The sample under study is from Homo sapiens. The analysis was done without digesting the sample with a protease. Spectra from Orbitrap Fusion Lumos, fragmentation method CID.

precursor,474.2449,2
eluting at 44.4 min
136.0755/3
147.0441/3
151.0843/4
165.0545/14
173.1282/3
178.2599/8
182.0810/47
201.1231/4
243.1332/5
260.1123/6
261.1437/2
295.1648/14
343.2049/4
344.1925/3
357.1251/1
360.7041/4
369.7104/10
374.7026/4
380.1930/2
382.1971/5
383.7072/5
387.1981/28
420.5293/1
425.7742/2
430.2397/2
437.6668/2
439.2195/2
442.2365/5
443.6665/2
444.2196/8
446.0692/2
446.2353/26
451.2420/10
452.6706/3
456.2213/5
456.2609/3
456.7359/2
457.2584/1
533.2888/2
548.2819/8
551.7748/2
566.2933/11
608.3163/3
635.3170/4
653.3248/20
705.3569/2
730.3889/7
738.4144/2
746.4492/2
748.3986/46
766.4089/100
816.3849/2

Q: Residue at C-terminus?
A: Tyrosine, Y.

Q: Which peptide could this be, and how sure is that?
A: {"LEHSVSLY": "firm"}

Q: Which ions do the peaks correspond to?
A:
182.0810	y1
295.1648	y2
382.1971	y3
705.3569	y6
243.1332	b2
380.1930	b3
566.2933	b5
653.3248	b6
766.4089	b7
383.7072	b7^2+
816.3849	y7-H2O
548.2819	b5-H2O
635.3170	b6-H2O
748.3986	b7-H2O
374.7026	b7-H2O^2+
738.4144	a7
173.1282	int(SL-CO)
201.1231	int(SL)
136.0755	immonium Y

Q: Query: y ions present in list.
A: y1, y2, y3 and y6.

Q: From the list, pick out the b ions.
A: b2, b3, b5, b6 and b7.

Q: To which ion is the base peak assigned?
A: Ion: b7. m/z: 766.4089. Corresponds to the first 7 residues (LEHSVSL), charge 1+.